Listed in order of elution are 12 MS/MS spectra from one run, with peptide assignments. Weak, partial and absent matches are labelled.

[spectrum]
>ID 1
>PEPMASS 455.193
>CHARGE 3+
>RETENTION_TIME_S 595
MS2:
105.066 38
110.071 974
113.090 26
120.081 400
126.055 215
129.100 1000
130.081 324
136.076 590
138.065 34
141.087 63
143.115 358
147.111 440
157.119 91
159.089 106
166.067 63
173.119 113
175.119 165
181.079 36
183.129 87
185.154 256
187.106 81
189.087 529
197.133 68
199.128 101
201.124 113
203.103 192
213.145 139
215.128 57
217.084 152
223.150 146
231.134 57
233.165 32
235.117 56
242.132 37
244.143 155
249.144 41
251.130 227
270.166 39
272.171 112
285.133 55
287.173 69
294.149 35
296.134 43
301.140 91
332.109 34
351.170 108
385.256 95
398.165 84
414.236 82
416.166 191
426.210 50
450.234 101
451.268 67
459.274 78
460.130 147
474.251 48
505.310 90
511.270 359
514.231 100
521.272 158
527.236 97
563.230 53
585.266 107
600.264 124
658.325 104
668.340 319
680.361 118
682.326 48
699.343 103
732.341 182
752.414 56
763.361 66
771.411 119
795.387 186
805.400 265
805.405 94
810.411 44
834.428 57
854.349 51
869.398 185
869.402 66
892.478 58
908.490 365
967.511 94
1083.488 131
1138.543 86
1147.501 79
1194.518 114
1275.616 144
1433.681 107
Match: SEDYHFAYGM[Oxidation]K
ID confidence: 98%
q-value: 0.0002
Precursor neutral mass: 1362.557 Da
Termini: one end was not made by the enzyme
Stretches of unproven order: S1-E2
Assignments: 110.07 [immonium H], 120.08 [immonium F], 136.08 [immonium Y], 147.11 [y1], 189.09 [a2], 217.08 [b2], 287.17 [y3-CH4SO], 294.15 [y2], 332.11 [b3], 351.17 [y3], 450.23 [y4-CH4SO], 514.23 [y4], 521.27 [y5-CH4SO], 563.23 [internal DYHF], 585.27 [y5], 668.34 [y6-CH4SO], 732.34 [y6], 805.40 [y7-CH4SO], 869.40 [y7], 1083.49 [y9-CH4SO], 1147.50 [y9]

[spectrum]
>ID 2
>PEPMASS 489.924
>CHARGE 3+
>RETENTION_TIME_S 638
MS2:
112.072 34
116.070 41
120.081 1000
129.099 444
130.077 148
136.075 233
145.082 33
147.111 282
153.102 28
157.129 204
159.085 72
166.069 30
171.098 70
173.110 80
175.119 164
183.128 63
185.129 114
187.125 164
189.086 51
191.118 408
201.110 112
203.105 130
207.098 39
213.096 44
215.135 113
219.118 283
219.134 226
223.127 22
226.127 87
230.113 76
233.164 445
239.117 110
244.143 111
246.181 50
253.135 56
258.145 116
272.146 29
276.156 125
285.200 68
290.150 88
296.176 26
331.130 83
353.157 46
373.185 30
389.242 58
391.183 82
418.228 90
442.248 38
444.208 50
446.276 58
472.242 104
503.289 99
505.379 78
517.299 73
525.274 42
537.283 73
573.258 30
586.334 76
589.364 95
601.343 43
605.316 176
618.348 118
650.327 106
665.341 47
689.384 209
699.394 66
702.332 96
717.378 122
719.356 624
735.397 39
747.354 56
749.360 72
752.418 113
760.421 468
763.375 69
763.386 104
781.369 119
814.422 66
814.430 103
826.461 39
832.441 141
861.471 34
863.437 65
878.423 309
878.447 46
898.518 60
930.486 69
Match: AITHNPDLTIDEK as its M+1 isotope
ID confidence: 85%
Alternative assignments: something unlisted, 15%
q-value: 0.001
Precursor neutral mass: 1466.750 Da (M+1 peak)
Stretches of unproven order: A1-I2, T3-N5, P6-D7, T9-I10
Assignments: 147.11 [y1], 185.13 [b2], 258.15 [y2-H2O], 276.16 [y2], 391.18 [y3], 537.28 [b5], 605.32 [y5], 749.36 [b7], 930.49 [y8]

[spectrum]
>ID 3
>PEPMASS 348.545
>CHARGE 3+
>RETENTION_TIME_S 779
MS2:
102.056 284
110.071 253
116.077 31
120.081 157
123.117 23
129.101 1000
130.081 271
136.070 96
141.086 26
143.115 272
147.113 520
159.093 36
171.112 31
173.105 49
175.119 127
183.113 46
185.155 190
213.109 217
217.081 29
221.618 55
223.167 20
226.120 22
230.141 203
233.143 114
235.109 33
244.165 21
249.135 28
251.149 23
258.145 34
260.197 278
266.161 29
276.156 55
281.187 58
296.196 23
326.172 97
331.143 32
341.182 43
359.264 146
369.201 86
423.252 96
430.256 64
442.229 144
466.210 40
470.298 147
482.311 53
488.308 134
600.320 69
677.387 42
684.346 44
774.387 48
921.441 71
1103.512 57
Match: TKPDLEVLK as its M+1 isotope
ID confidence: 99%
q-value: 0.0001
Precursor neutral mass: 1042.613 Da (M+1 peak)
Stretches of unproven order: T1-D4
Assignments: 102.06 [immonium E], 129.10 [y1-H2O], 147.11 [y1], 221.62 [b4^2], 260.20 [y2], 326.17 [internal PDL], 341.18 [internal KPD], 359.26 [y3], 442.23 [b4], 470.30 [y4-H2O], 488.31 [y4]

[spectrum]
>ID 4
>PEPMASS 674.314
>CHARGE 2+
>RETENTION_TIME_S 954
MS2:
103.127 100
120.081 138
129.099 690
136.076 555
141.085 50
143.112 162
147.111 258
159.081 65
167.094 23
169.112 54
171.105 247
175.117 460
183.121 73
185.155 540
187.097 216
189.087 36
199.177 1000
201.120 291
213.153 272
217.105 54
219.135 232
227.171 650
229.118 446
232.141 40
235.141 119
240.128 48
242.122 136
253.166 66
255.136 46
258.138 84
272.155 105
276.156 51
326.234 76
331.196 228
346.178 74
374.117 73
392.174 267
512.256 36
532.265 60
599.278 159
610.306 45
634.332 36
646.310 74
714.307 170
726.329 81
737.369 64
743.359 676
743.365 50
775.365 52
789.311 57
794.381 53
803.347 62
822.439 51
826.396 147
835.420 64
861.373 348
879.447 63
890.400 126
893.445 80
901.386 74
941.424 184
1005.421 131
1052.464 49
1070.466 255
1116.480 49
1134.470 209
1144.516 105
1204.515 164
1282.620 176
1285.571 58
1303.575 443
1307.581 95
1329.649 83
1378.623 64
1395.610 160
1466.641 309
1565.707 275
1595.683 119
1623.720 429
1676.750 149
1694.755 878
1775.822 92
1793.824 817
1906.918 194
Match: VLEDM[Oxidation]PNWNGR as its M+1 isotope
ID confidence: 90%
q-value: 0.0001
Precursor neutral mass: 1346.613 Da (M+1 peak)
Stretches of unproven order: V1-L2
Assignments: 175.12 [y1], 232.14 [y2], 346.18 [y3], 532.27 [y4], 646.31 [y5], 726.33 [y6-NH3], 743.36 [y6], 826.40 [y7-CH4SO], 890.40 [y7], 941.42 [y8-CH4SO], 1005.42 [y8], 1070.47 [y9-CH4SO], 1134.47 [y9]

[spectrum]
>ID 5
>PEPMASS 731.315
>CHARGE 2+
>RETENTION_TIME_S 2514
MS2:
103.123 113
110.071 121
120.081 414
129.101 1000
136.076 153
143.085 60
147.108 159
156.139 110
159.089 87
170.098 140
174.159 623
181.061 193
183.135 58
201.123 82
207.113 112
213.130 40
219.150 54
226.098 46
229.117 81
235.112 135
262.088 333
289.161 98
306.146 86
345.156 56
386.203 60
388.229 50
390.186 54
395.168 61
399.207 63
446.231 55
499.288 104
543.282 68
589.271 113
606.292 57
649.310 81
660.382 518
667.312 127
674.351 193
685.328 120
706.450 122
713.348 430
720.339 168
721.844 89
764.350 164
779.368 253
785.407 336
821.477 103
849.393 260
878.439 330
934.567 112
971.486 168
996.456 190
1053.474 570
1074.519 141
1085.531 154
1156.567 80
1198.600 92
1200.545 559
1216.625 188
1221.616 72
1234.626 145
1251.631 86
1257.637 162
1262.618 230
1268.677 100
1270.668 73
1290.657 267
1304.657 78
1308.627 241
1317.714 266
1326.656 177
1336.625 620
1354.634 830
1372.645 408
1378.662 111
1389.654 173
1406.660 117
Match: NM[Oxidation]FGFENW[Dioxidation]VGGR
ID confidence: 90%
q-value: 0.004
Precursor neutral mass: 1460.615 Da
Stretches of unproven order: N1-M2, G10-R12
Assignments: 120.08 [immonium F], 262.09 [b2], 289.16 [y3], 345.16 [b3-CH4SO], 388.23 [y4], 589.27 [y5-NH3], 606.29 [y5], 720.34 [y6], 849.39 [y7], 996.46 [y8], 1053.47 [y9], 1200.55 [y10]

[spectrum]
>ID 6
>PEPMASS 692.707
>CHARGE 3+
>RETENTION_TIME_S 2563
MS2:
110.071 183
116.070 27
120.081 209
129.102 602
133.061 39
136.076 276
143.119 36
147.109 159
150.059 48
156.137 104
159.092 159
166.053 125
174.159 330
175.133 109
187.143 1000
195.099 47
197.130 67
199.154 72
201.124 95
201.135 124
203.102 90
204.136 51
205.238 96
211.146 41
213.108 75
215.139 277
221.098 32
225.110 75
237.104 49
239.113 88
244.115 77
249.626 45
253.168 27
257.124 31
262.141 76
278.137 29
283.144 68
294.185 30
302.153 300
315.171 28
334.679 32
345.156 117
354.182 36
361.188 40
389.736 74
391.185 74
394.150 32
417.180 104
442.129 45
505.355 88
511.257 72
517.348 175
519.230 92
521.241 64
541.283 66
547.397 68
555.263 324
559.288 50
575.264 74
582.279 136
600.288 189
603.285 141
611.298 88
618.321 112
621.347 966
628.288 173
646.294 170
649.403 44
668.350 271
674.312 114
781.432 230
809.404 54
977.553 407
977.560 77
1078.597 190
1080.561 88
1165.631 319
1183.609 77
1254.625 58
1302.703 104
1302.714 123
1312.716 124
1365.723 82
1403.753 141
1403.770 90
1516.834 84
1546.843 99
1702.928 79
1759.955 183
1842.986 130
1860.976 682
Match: TITGWITHSTPVLLGHGER as its M+1 isotope
ID confidence: 99%
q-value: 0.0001
Precursor neutral mass: 2075.099 Da (M+1 peak)
Stretches of unproven order: T1-I2, P11-V12, G17-R19
Assignments: 110.07 [immonium H], 159.09 [immonium W], 187.14 [a2], 197.13 [b2-H2O], 215.14 [b2], 239.11 [internal TH], 249.63 [y4^2], 278.14 [y5^2], 334.68 [y6^2], 345.16 [internal TGW], 361.19 [y3], 541.28 [b5-H2O], 555.26 [y5], 559.29 [b5], 668.35 [y6], 781.43 [y7], 977.55 [y9], 1078.60 [y10], 1080.56 [b10-H2O], 1165.63 [y11], 1302.70 [y12], 1403.75 [y13], 1516.83 [y14], 1702.93 [y15], 1759.96 [y16], 1842.99 [y17-H2O], 1860.98 [y17]

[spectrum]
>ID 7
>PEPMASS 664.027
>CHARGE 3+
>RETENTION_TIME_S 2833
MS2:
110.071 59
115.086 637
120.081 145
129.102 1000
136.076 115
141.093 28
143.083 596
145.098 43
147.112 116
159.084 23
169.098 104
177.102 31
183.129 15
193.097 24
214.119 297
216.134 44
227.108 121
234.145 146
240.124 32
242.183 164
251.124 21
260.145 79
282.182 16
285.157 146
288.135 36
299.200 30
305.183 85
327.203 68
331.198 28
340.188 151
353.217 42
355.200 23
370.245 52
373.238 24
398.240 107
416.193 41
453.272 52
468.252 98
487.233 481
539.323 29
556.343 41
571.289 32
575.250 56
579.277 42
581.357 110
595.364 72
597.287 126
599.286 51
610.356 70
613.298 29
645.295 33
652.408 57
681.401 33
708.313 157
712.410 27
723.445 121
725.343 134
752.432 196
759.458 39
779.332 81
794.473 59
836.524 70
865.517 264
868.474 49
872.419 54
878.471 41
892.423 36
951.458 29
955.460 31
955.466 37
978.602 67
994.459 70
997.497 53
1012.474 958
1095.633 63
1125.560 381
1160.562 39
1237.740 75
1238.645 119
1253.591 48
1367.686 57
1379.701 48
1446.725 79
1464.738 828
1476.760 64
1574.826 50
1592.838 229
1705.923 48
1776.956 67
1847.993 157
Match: AAAALKPELLGT[Dehydrated]FQEYASK
ID confidence: 90%
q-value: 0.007
Precursor neutral mass: 1989.059 Da
Stretches of unproven order: none
Assignments: 115.09 [a2], 120.08 [immonium F], 129.10 [y1-H2O], 136.08 [immonium Y], 143.08 [b2], 147.11 [y1], 214.12 [b3], 216.13 [y2-H2O], 234.15 [y2], 285.16 [b4], 288.14 [internal GT[Dehydrated]F], 305.18 [y3], 327.20 [internal AAAL], 340.19 [internal PEL], 355.20 [internal KPE], 370.25 [a5], 398.24 [b5], 416.19 [internal GT[Dehydrated]FQ], 453.27 [internal PELL], 468.25 [y4], 579.28 [y5-H2O], 597.29 [y5], 708.31 [y6-NH3], 725.34 [y6], 752.43 [b8], 865.52 [b9], 872.42 [y7], 955.46 [y8], 978.60 [b10], 994.46 [y9-H2O], 1012.47 [y9], 1125.56 [y10], 1238.65 [y11], 1367.69 [y12], 1446.73 [y13-H2O], 1464.74 [y13], 1574.83 [y14-H2O], 1592.84 [y14], 1705.92 [y15], 1776.96 [y16], 1847.99 [y17]

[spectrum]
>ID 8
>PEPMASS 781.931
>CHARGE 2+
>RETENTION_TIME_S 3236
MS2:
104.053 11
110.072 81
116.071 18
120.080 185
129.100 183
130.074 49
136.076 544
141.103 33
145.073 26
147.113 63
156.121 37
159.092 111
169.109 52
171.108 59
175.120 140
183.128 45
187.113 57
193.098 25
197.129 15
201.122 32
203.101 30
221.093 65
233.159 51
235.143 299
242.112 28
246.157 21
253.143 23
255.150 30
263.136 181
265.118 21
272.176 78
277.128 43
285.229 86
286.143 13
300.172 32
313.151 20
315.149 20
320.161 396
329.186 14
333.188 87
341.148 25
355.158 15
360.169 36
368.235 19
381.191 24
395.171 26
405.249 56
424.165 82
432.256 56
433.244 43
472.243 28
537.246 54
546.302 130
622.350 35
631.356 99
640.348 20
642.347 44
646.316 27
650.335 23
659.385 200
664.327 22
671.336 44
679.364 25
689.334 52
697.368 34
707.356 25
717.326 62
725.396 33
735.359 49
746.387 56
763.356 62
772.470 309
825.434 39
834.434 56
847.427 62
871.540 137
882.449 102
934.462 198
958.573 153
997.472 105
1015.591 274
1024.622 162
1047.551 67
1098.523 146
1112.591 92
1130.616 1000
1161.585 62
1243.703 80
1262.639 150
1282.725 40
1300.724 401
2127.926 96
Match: VYGLN[Deamidated]GSVLLNVSAR
ID confidence: 99%
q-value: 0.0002
Precursor neutral mass: 1561.847 Da
Stretches of unproven order: V1-Y2
Assignments: 136.08 [immonium Y], 175.12 [y1], 193.10 [internal YG-CO], 221.09 [internal YG], 235.14 [a2], 246.16 [y2], 263.14 [b2], 286.14 [internal GLN[Deamidated]], 320.16 [b3], 333.19 [y3], 405.25 [a4], 432.26 [y4], 433.24 [b4], 546.30 [y5], 622.35 [y12^2], 659.39 [y6], 772.47 [y7], 871.54 [y8], 958.57 [y9], 1015.59 [y10], 1130.62 [y11], 1243.70 [y12], 1282.73 [y13-H2O], 1300.72 [y13]

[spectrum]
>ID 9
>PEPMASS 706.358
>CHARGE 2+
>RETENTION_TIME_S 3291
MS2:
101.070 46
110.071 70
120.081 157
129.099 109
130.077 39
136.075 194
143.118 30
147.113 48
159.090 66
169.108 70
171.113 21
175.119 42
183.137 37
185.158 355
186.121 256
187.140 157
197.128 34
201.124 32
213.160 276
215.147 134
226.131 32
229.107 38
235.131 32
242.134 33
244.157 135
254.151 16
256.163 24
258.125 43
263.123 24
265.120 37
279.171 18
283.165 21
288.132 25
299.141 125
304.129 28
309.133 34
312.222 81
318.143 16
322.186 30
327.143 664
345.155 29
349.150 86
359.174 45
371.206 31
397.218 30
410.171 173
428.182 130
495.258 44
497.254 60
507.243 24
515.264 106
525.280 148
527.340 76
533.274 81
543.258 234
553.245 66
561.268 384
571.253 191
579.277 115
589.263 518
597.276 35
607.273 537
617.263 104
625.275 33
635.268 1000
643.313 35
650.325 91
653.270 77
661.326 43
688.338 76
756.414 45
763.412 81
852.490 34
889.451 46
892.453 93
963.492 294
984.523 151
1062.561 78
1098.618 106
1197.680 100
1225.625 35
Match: ANYVAEIAQEFR as its M+1 isotope
ID confidence: 90%
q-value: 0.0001
Precursor neutral mass: 1410.701 Da (M+1 peak)
Stretches of unproven order: A1-N2, A8-E10
Assignments: 101.07 [immonium Q], 120.08 [immonium F], 136.08 [immonium Y], 175.12 [y1], 322.19 [y2], 349.15 [b3], 650.33 [y5], 661.33 [y11-H2O^2], 763.41 [y6], 892.45 [y7], 963.49 [y8], 1062.56 [y9], 1225.63 [y10]

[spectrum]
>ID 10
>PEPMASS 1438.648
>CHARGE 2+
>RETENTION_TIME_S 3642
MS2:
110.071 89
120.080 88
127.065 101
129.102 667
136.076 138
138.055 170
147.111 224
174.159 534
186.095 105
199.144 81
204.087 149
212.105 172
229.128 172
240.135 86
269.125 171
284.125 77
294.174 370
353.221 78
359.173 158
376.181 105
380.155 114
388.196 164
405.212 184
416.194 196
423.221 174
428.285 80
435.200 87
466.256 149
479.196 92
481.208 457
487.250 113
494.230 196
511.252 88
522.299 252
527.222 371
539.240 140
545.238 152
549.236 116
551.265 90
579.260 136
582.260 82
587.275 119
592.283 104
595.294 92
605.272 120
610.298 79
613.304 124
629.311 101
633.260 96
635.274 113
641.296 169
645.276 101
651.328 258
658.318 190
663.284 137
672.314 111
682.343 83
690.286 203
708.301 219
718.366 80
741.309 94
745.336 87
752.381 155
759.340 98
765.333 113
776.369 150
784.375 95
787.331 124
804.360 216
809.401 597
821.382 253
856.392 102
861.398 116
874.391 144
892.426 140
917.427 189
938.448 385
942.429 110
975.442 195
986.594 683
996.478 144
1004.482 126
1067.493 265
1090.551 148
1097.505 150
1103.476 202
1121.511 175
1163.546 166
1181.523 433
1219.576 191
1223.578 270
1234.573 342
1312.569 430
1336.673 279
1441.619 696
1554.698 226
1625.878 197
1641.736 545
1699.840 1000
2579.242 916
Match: IEGPNFYADNLSIEMNEEGTEVEFK as its M+1 isotope
ID confidence: 98%
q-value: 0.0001
Precursor neutral mass: 2875.281 Da (M+1 peak)
Stretches of unproven order: I1-N5, D9-N10, E23-F24
Assignments: 120.08 [immonium F], 129.10 [y1-H2O], 136.08 [immonium Y], 147.11 [y1], 269.13 [internal GPN], 284.13 [internal EGP], 359.17 [internal PNF], 405.21 [y3-H2O], 416.19 [internal GPNF], 423.22 [y3], 494.23 [b5-NH3], 511.25 [b5], 522.30 [y4], 641.30 [b6-NH3], 651.33 [y5], 658.32 [b6], 708.30 [internal PNFYAD], 752.38 [y6], 804.36 [b7-NH3], 809.40 [y7], 821.38 [b7], 892.43 [b8], 938.45 [y8], 1067.49 [y9], 1103.48 [b10-H2O], 1121.51 [b10], 1181.52 [y10], 1234.57 [b11], 1312.57 [y11], 1441.62 [y12], 1554.70 [y13], 1641.74 [y14]

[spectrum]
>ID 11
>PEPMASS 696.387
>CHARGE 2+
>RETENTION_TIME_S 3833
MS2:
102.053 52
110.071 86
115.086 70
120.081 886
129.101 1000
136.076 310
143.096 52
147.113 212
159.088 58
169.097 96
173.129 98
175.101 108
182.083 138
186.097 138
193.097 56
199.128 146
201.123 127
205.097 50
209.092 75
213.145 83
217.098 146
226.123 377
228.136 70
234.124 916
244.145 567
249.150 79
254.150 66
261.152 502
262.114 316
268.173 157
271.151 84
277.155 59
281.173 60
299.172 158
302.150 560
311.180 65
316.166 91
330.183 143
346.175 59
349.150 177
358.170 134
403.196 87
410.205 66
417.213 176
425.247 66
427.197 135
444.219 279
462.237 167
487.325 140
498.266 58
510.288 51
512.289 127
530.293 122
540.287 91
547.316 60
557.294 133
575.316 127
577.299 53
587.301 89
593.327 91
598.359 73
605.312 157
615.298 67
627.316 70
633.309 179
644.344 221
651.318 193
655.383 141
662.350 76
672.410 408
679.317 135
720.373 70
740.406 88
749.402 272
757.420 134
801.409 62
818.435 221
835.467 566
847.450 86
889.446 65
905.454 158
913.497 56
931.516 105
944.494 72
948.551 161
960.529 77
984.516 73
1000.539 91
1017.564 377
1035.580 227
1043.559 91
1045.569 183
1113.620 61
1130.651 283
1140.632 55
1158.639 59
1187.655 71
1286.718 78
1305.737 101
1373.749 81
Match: NFLS[Dehydrated]LYGQLLNK
ID confidence: 90%
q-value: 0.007
Precursor neutral mass: 1390.759 Da
Stretches of unproven order: N1-F2, G7-Q8
Assignments: 120.08 [immonium F], 129.10 [y1-H2O], 136.08 [immonium Y], 147.11 [y1], 228.14 [internal LN], 234.12 [a2], 261.15 [y2], 262.11 [b2], 277.16 [internal LY], 299.17 [internal GQL], 330.18 [internal FLS[Dehydrated]], 346.18 [internal S[Dehydrated]LY], 349.15 [internal YGQ], 358.17 [b3-NH3], 403.20 [internal S[Dehydrated]LYG], 427.20 [b4-NH3], 444.22 [b4], 462.24 [internal LYGQ], 487.33 [y4], 540.29 [b5-NH3], 598.36 [y5-NH3], 655.38 [y6-NH3], 672.41 [y6], 720.37 [b6], 818.44 [y7-NH3], 835.47 [y7], 905.45 [b8], 931.52 [y8-NH3], 948.55 [y8], 1000.54 [b9-H2O], 1017.56 [y9], 1113.62 [b10-H2O], 1130.65 [y10]

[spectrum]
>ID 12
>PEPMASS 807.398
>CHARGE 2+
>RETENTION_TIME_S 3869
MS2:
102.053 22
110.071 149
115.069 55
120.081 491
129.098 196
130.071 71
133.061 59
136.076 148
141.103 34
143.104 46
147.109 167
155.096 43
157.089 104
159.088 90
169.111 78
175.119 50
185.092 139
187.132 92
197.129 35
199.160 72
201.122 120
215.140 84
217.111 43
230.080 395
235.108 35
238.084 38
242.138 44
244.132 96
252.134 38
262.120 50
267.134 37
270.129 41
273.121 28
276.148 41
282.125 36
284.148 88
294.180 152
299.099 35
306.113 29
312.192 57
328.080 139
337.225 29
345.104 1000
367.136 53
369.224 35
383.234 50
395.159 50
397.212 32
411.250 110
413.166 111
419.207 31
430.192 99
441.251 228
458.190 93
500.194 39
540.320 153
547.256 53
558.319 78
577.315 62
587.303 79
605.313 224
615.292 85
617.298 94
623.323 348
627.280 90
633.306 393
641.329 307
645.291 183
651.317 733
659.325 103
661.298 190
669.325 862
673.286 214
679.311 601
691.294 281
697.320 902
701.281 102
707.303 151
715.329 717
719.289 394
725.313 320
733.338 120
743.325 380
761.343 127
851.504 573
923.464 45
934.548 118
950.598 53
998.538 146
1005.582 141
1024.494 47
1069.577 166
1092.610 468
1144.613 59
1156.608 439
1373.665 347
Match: NN[Deamidated]DISAM[Oxidation]PTLVFFK
ID confidence: 70%
Alternative assignments: N[Deamidated]NDISAM[Oxidation]PTLVFFK, 30%
Precursor neutral mass: 1612.781 Da
Assignments under the best match: 120.08 [immonium F], 230.08 [b2], 294.18 [y2], 306.11 [internal SAM[Oxidation]], 312.19 [internal PTL], 328.08 [b3-NH3], 345.10 [b3], 430.19 [a4], 441.25 [y3], 458.19 [b4], 540.32 [y4], 851.50 [y7], 934.55 [y8-CH4SO], 998.54 [y8], 1005.58 [y9-CH4SO], 1069.58 [y9], 1092.61 [y10-CH4SO], 1156.61 [y10]

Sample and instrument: Proteins were proteolysed with trypsin.